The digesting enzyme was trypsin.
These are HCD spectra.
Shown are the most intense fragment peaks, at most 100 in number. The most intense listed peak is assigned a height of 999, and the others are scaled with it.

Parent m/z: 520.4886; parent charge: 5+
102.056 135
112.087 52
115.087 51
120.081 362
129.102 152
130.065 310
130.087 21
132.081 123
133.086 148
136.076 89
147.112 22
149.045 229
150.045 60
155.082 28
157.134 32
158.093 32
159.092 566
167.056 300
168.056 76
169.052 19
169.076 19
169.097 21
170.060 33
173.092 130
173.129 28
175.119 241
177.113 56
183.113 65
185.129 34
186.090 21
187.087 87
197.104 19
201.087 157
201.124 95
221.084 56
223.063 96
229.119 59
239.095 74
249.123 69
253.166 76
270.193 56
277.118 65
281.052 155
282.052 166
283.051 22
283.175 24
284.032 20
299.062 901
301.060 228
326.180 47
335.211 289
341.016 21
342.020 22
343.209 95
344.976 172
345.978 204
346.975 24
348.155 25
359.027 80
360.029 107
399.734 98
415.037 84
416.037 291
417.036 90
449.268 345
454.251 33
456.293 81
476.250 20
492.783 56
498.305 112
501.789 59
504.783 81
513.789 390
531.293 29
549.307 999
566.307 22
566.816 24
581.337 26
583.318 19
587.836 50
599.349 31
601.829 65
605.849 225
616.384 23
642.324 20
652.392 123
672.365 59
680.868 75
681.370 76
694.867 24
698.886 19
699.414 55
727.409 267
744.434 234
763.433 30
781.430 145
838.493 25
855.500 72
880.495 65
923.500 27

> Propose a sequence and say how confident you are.
LRVETQKFEAWLAEVEGRLPAR
Certainty: 0.99

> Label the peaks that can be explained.
imm E at 102.056; imm R-NH3 at 112.087; imm F at 120.081; int(LA-CO) at 157.134; y1-NH3+ at 158.093; imm W at 159.092; int(PA) at 169.097; int(EA-CO) at 173.092; y1+ at 175.119; int(LA) at 185.129; int(EA) at 201.087; int(VE-CO) at 201.124; int(VE) at 229.119; int(FE-CO) at 249.123; b2-NH3+ at 253.166; b2+ at 270.193; int(FE) at 277.118; y3-NH3+ at 326.180; y6++ at 335.211; y3+ at 343.209; int(FEA) at 348.155; y7++ at 399.734; y8++ at 449.268; y4+ at 456.293; int(KFEA) at 476.250; b8-H2O++ at 492.783; b4+ at 498.305; b8++ at 501.789; y9-H2O++ at 504.783; y9++ at 513.789; y10++ at 549.307; b9++ at 566.307; b5-H2O+ at 581.337; b5+ at 599.349; b10++ at 601.829; y11++ at 605.849; y6-NH3+ at 652.392; b11++ at 694.867; y12++ at 698.886; a6+ at 699.414; b6+ at 727.409; y7-NH3+ at 781.430; b7+ at 855.500; y8-NH3+ at 880.495

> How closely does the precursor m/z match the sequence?
m/z (calc) = 520.4888; error = -0.5 ppm.

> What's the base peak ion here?
At m/z 549.307: y10++, corresponding to the last 10 residues (AEVEGRLPAR), charge 2+.

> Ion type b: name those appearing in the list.
b2, b4, b5, b6, b7, b8, b9, b10 and b11.